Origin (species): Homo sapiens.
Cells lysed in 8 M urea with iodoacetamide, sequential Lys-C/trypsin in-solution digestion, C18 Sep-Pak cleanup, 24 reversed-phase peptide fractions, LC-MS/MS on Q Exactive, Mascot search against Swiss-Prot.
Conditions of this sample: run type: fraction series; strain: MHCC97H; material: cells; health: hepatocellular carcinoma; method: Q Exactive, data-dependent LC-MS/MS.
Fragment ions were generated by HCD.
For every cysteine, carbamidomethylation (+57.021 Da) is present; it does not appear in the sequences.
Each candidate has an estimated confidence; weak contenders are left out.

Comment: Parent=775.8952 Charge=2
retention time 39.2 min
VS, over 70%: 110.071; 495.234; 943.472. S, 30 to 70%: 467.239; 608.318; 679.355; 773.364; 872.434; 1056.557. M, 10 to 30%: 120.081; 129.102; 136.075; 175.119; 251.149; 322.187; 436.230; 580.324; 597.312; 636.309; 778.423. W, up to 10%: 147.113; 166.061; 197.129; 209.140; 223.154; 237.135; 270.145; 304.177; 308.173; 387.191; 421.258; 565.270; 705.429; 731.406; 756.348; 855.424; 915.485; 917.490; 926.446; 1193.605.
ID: (pyro)-QFVHLAVHAENFR (very high)
Modifications: cyclisation to pyroglutamate on the N-terminus
Molecular formula: C72H103N21O18
Monoisotopic mass: 1549.7790 Da
Taxon: Homo sapiens
Neutral mass: 1549.776 Da
Fragment assignments: 110.071: Imm-H, 120.081: Imm-F, 175.119: y1, 209.140: internal VH-CO, 223.154: internal HL-CO, 237.135: internal VH, 251.149: internal HL, 304.177: y2-H2O, 308.173: internal AVH, 322.187: y2, 387.191: y6++, 421.258: internal VHLA, 436.230: y3, 467.239: a4, 495.234: b4, 565.270: y4, 580.324: a5, 597.312: y10++, 608.318: b5, 636.309: y5, 679.355: b6, 756.348: y6-NH3, 773.364: y6, 778.423: b7, 872.434: y7, 915.485: b8, 926.446: y8-NH3, 943.472: y8, 1056.557: y9, 1193.605: y10